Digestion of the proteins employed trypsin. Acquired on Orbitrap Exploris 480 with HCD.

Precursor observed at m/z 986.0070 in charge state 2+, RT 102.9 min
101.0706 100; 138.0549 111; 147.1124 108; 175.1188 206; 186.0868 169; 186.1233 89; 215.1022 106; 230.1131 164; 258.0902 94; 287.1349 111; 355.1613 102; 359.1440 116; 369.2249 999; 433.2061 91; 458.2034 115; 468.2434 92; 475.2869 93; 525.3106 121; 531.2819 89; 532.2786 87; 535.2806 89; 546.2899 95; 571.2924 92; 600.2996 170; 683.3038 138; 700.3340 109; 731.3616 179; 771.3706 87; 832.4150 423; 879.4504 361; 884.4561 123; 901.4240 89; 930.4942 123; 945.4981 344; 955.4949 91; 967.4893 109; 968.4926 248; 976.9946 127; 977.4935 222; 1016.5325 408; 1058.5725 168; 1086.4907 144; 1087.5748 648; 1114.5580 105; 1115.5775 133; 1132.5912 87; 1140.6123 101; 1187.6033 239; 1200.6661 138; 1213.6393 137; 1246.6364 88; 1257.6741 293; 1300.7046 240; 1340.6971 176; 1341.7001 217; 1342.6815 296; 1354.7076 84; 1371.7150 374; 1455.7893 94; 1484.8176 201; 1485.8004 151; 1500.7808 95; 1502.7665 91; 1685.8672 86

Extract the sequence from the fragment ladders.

Precursor at m/z 986.0070 and 2+, hence neutral mass 1969.999 Da.

y ions: C-terminus first, starting mass water plus a proton (19.018):
y1 175.1188: +156.1010 = R
y3 433.2061: +258.0873 = perhaps E + E
y4 546.2899: +113.0838 = L/I
y6 731.3616: +185.0717 = a mass that would fit A + N, or G + Q
y7 832.4150: +101.0534 = T
y8 945.4981: +113.0831 = L/I
y9 1016.5325: +71.0344 = A
y10 1087.5748: +71.0423 = A
y11 1200.6661: +113.0913 = L/I
y12 1257.6741: +57.0080 = G
y13 1371.7150: +114.0409 = N
y14 1484.8176: +113.1026 = L/I
Delta (MH+ - last y): 486.19 = a stretch of undetermined residues

b series, N-terminal residue first, counted from a proton (1.007):
b2 215.1022: +214.0949 = a mass that would fit D + V
b ion 600.2996: +385.1974 = a stretch of undetermined residues
b ion 771.3706: +171.0710 = a mass that would fit G + N
b ion 884.4561: +113.0855 = L/I
b ion 955.4949: +71.0388 = A

Given the precursor mass, the b ion at 215.1022 and the y ion at 1484.8176 break bonds that are 272.09 apart: a stretch of undetermined residues

That gives <214.0949><272.09>LNGLAALT<185.0717>L<258.0873>R; these steps do not settle the rest. Each L may be isoleucine.

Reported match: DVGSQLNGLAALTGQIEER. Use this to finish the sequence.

DV weighs 214.095, for the gap of 214.0949.
GSQ weighs 272.112, for the gap of 272.09.
GQ weighs 185.080, for the gap of 185.0717.
EE weighs 258.085, for the gap of 258.0873.
Calculated mass 1970.007 Da; observed 1969.999 Da.

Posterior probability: 99%
Fragment assignments: immonium Q at 101.0706 | y1 at 175.1188 | internal GQ at 186.0868 | b2 at 215.1022 | y2-NH3 at 287.1349 | y3 at 433.2061 | y10-H2O 2+ at 535.2806 | y4 at 546.2899 | b6 at 600.2996 | y6 at 731.3616 | b8 at 771.3706 | y7 at 832.4150 | b9 at 884.4561 | y8 at 945.4981 | b10 at 955.4949 | prec-H2O 2+ at 976.9946 | prec-NH3 2+ at 977.4935 | y9 at 1016.5325 | y10 at 1087.5748 | y11 at 1200.6661 | y12 at 1257.6741 | y13-NH3 at 1354.7076 | y13 at 1371.7150 | y14 at 1484.8176